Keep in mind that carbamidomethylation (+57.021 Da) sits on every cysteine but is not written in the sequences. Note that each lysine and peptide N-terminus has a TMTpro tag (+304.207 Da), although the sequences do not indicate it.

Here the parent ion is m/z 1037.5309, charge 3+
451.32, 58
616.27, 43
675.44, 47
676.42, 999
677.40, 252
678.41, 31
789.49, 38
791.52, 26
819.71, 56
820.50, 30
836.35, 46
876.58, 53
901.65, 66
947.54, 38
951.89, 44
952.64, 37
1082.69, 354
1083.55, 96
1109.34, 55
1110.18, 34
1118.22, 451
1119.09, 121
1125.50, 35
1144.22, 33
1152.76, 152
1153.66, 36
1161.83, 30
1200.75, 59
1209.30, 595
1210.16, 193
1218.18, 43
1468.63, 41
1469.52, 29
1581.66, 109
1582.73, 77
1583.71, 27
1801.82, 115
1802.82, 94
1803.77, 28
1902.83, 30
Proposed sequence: GCDNNFIEDVLGYTNFASIPQK
Conf.: fairly confident
Chemical formula: C126[13C]14H214N30[15N]4O43S; Intensity explained: 79%; Cleavages seen: 10 of 21; Source protein: Protein transport protein Sec24B (SEC24B, O95487); Position in protein: 1174-1195; Residues whose order the peaks leave open: G1-I7, E8-V10, G12-Y13, N15-F16, P20-Q21
Identified fragments: 451.32 = y1; 676.42 = y3; 789.49 = y4; 876.58 = y5; 947.54 = y6; 1125.50 = b7; 1468.63 = b10; 1581.66 = b11; 791.52 = b11++; 1801.82 = b13; 901.65 = b13++; 1902.83 = b14; 951.89 = b14++; 1082.69 = b16++; 1118.22 = b17++; 1218.18 = b19++; 1152.76 = b18-H2O++; 1209.30 = b19-H2O++; 677.40 = y3 iso1; 1469.52 = b10 iso1; 1582.73 = b11 iso1; 1802.82 = b13 iso1

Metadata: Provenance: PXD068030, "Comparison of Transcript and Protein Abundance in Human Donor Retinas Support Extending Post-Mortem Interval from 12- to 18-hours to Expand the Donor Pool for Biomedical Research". The sample was prepared from Homo sapiens. Conditions of this sample: material: retina (macular punch inferior to fovea); mixed in multiplex: post-mortem interval 12 h and 18 h, 7 donors; fraction: high pH fraction 31% acetonitrile. The protease used was trypsin. Instrument: Orbitrap Eclipse, CID. The fragment scans are low resolution (about ±0.5 m/z).